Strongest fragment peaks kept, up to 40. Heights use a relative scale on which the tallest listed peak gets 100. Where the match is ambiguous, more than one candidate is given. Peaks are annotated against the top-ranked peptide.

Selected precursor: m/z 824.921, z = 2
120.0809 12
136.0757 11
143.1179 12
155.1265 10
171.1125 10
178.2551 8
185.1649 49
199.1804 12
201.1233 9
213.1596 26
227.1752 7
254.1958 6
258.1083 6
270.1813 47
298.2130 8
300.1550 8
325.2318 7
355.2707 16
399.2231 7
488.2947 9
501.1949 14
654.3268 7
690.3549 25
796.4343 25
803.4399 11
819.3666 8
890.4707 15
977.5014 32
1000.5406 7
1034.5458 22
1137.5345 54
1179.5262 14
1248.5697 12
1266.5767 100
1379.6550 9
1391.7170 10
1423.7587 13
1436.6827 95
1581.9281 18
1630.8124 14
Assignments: 136.0757 is imm Y | 143.1179 is IG-CO internal | 155.1265 is y1 | 171.1125 is IG internal | 185.1649 is a2 | 201.1233 is SI internal | 213.1596 is b2 | 254.1958 is y2 | 270.1813 is b3 | 300.1550 is GIE internal | 325.2318 is y3 | 488.2947 is y4 | 654.3268 is b6-H2O | 690.3549 is y6 | 803.4399 is y7 | 890.4707 is y8 | 977.5014 is y9 | 1137.5345 is y10 | 1248.5697 is y11-H2O | 1266.5767 is y11 | 1379.6550 is y12 | 1436.6827 is y13
Top candidate: VIGIEC[Carbamidomethyl]SSISDYAVK[Label:13C(6)15N(2)] 99%
Modified residues: carbamidomethylation on C6 and a heavy SILAC label on K15 | Elemental formula: C65[13C]6H117N15[15N]2O25S | Theoretical neutral mass: 1647.8269 Da | Share of listed intensity explained: 72% | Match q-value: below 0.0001 | Organism: Homo sapiens | Neutral mass: 1647.827 Da

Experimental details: The sample originates from Homo sapiens. Conditions of this sample: strain: Jurkat T cells with heavy-labelled Raji B cells; material: PD-1-OST affinity-purified complexes from cell lysate; extract: Strep-Tactin affinity purification. The peptides result from digestion with trypsin. The data come from Orbitrap Fusion Lumos. Fragments with a clear isotope pattern were recalculated as singly charged ions.